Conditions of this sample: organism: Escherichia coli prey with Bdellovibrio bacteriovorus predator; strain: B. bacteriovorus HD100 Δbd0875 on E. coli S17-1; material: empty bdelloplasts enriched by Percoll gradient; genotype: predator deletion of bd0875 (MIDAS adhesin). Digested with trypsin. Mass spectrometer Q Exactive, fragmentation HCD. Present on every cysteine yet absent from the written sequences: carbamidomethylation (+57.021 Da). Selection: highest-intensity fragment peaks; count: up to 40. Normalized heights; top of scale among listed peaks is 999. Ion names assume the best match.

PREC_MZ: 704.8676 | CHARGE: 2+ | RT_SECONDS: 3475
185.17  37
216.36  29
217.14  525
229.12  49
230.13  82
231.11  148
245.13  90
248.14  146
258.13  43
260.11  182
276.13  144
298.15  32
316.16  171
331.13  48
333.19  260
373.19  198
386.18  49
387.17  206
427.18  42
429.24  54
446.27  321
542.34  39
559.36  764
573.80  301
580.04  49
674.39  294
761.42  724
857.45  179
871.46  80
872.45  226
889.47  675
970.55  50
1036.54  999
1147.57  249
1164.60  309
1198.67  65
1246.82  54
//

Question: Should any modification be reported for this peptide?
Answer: No, there is none to report.

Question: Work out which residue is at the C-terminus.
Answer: R (arginine).

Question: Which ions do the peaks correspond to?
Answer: 217.14 (a(2)) | 229.12 (internal DI) | 245.13 (b(2)) | 248.14 (internal QF-CO) | 260.11 (internal MQ) | 276.13 (internal QF) | 316.16 (y(3)-NH3) | 331.13 (internal QSD) | 333.19 (y(3)) | 373.19 (b(3)) | 429.24 (internal SDIL) | 446.27 (y(4)) | 559.36 (y(5)) | 573.80 (y(10)-H2O++) | 674.39 (y(6)) | 761.42 (y(7)) | 871.46 (y(8)-H2O) | 872.45 (y(8)-NH3) | 889.47 (y(8)) | 1036.54 (y(9)) | 1147.57 (y(10)-NH3) | 1164.60 (y(10))

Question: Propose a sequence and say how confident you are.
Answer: LMQFQSDILGTR - confident, 99%